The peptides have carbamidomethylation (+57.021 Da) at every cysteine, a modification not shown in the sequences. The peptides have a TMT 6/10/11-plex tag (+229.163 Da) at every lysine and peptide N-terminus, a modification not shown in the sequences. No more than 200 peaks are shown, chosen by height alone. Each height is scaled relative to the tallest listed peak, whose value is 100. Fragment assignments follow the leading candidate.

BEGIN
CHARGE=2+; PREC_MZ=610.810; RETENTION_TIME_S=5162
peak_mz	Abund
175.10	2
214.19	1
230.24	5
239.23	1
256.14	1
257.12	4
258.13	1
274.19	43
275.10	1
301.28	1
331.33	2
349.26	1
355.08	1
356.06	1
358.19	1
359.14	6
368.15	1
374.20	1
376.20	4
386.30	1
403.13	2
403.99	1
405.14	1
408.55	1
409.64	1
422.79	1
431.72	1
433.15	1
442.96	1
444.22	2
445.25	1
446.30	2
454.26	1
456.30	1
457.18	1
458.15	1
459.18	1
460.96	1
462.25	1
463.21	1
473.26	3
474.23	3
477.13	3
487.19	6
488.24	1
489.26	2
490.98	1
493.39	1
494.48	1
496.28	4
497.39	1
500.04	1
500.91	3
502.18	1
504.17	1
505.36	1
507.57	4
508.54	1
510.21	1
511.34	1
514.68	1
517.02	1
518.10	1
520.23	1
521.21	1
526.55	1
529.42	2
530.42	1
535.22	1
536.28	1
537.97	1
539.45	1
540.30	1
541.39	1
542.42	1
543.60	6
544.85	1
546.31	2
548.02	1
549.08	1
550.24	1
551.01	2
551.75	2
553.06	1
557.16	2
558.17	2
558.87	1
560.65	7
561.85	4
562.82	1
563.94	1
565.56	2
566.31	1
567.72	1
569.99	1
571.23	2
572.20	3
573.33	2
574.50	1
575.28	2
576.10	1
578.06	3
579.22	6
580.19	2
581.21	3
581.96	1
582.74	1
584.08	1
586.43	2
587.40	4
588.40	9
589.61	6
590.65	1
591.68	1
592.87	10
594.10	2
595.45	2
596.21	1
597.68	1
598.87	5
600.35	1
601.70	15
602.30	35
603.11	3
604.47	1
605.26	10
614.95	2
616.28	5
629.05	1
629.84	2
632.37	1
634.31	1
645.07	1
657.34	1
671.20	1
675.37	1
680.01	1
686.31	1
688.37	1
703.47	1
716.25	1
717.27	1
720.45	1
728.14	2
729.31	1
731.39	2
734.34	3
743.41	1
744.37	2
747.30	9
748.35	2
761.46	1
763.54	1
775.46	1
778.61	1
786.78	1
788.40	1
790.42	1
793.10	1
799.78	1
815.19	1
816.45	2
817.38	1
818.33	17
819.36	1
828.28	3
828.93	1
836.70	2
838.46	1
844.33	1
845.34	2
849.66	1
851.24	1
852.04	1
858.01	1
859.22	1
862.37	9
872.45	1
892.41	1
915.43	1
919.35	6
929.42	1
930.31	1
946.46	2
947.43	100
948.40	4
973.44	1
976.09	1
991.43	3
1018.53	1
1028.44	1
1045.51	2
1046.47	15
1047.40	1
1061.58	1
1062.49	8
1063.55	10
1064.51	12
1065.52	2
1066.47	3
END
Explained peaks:
ion	m/z
y2	274.19
y4	474.23
y5	605.26
y6	734.34
y7	862.37
b1	359.14
b2	487.19
b3	616.28
b4	747.30
b5	818.33
b6	947.43
b7	1046.47
y2-NH3	257.12
y7-NH3	845.34
a3	588.40
a6	919.35
precursor-H2O++	601.70
b2 13C	488.24
b4 13C	748.35
b5 13C	819.36
b6 13C	948.40
b7 13C	1047.40
Peptide call: EQEMAEVR
P(correct): 0.99
Alternatives: none found
Chemical formula: C47[13C]4H86N13[15N]O18S; Calculated mass: 1219.6070 Da; Matched intensity: 45%; Cleavages seen: 7 of 7

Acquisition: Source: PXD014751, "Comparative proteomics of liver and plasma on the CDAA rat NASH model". Sample organism: Rattus norvegicus. Conditions of this sample: strain: Han Wistar (RjHan:WI); time: 12 weeks on diet; diet: CDAA and CSAA animals mixed in one TMT plex. The peptides result from digestion with trypsin. Spectra were acquired by CID fragmentation; the instrument was Orbitrap Fusion Lumos. Fragment masses are of low resolution, good to about 0.5 m/z.